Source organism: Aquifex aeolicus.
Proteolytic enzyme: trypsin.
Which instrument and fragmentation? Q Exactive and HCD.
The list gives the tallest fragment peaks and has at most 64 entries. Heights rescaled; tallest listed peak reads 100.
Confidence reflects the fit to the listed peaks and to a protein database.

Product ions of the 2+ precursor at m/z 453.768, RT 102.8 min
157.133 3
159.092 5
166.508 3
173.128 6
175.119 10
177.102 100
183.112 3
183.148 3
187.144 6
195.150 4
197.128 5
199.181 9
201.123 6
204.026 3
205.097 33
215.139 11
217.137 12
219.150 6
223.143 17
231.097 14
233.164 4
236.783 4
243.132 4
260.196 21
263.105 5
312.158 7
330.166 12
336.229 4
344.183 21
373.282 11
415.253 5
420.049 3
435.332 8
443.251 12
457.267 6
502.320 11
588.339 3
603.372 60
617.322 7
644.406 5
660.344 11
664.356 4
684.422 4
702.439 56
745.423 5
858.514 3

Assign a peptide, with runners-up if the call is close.
GFVTEILK
Conf.: very high

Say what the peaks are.
a2 (177.102) | y5 (603.372) | y6 (702.439) | b2 (205.097) | int. TEI (344.183) | y2 (260.196) | int. TE (231.097) | int. VTEI (443.251) | int. VTE (330.166) | y3 (373.282) | y4 (502.320) | int. EI-CO (215.139) | int. VT-CO (173.128) | int. VT (201.123) | int. TEIL (457.267) | y6-H2O (684.422) | int. EI (243.132) | int. VT-H2O (183.112)

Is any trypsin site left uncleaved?
No.